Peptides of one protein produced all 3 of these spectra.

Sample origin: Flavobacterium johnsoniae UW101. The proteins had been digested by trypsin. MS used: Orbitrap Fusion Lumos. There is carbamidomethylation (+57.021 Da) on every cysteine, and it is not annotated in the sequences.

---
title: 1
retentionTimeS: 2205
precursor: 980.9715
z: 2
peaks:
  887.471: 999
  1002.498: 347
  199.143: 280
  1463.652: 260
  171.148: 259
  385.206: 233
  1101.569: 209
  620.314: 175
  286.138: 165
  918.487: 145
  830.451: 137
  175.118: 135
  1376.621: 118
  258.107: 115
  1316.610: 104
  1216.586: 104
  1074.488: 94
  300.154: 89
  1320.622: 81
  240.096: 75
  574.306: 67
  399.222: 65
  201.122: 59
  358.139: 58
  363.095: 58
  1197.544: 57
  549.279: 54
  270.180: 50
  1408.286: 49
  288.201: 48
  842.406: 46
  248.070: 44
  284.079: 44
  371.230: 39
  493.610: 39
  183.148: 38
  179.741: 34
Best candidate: VVADISCDVN(deam)GPIACTIR
Estimated confidence: confident
Interpreted peaks: y8+ 887.471, y9+ 1002.498, b2+ 199.143, y13+ 1463.652, a2+ 171.148, b4+ 385.206, y10+ 1101.569, y5+ 620.314, internal VAD 286.138, y7+ 830.451, y1+ 175.118, y12+ 1376.621, y11+ 1216.586, internal ADI 300.154, internal VADI 399.222, internal IS 201.122, internal SCD 363.095, y4+ 549.279, b3+ 270.180, y2+ 288.201, internal SC 248.070

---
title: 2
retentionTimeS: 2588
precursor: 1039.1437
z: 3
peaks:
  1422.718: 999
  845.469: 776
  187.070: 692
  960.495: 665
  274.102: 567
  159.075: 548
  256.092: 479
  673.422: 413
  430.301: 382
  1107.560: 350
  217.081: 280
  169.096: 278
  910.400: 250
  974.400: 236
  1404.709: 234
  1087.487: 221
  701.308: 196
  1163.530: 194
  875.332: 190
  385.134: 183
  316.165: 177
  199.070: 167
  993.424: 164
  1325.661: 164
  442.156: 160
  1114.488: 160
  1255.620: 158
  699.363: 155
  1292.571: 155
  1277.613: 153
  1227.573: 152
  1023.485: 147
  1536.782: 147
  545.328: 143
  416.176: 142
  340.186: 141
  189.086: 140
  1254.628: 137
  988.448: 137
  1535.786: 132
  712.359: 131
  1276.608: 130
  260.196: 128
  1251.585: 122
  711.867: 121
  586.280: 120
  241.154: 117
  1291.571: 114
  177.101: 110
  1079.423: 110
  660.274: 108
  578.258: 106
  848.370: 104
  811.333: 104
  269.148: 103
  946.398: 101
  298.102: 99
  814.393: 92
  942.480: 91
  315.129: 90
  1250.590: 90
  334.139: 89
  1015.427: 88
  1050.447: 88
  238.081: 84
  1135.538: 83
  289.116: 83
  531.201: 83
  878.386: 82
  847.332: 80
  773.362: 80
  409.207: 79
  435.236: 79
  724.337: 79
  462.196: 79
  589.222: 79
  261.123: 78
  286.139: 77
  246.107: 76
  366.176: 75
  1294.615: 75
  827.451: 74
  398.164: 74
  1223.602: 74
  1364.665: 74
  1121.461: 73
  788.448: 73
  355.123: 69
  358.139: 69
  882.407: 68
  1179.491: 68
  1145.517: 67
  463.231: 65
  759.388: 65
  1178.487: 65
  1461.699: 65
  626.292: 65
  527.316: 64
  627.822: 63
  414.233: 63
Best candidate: DASEGFGEQFM(ox)EHVIPAFFN(deam)GDKDGILK
Estimated confidence: fairly confident
Interpreted peaks: y13+ 1422.718, y8+ 845.469, b2+ 187.070, y9+ 960.495, b3+ 274.102, a2+ 159.075, b3-H2O+ 256.092, y6+ 673.422, y4+ 430.301, y10+ 1107.560, internal SE 217.081, internal PA 169.096, y13-H2O+ 1404.709, b4-H2O+ 385.134, internal PAF 316.165, internal SE-H2O 199.070, y12+ 1325.661, b5-H2O+ 442.156, y11+ isotope 1255.620, y5+ 545.328, internal N(deam)GDK 416.176, internal SE-CO 189.086, y11+ 1254.628, y2+ 260.196, y13++ 711.867, internal PAFFN(deam) 578.258, y9-H2O+ 942.480, internal GEQ 315.129, internal EGF 334.139, internal FGEQ 462.196, b6-H2O+ 589.222, internal DGI 286.139, a3+ 246.107, internal EHV 366.176, y8-H2O+ 827.451, y7+ 788.448, internal PAFF 463.231, y5-H2O+ 527.316, y11++ 627.822, y8-H2O++ 414.233

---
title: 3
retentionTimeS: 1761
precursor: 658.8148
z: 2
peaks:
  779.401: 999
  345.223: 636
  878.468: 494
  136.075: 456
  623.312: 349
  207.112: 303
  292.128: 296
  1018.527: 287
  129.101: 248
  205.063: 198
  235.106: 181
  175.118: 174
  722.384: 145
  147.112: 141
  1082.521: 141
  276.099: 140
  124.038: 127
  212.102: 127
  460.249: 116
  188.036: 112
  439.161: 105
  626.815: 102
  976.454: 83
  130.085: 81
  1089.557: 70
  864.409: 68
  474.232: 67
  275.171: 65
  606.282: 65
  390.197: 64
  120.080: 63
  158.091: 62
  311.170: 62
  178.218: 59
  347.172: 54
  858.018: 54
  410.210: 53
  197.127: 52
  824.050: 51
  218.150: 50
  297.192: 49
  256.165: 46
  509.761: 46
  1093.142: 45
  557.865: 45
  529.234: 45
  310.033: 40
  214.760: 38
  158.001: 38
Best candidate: YAGM(ox)VGVYN(deam)GIR
Estimated confidence: confident
Interpreted peaks: y7+ 779.401, y3+ 345.223, y8+ 878.468, Y immonium 136.075, y5+ 623.312, a2+ 207.112, b3+ 292.128, y10-CH4SO+ 1018.527, internal GM(ox) 205.063, b2+ 235.106, y1+ 175.118, y6+ 722.384, y10+ 1082.521, internal AGM(ox) 276.099, y4+ 460.249, b4+ 439.161, precursor-CH4SO++ 626.815, y11-CH4SO+ 1089.557, b5-CH4SO+ 474.232, y5-NH3+ 606.282, y1-NH3+ 158.091, internal VGV 256.165

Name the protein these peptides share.
Saccharopine dehydrogenase [NAD(+), L-lysine-forming] (Fjoh_4787, A5FAH7).

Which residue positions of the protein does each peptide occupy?
YAGMVGVYNGIR (132-143), VVADISCDVNGPIACTIR (290-307), DASEGFGEQFMEHVIPAFFNGDKDGILK (349-376).

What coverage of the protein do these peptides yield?
14% of the protein: 58 of 400 residues.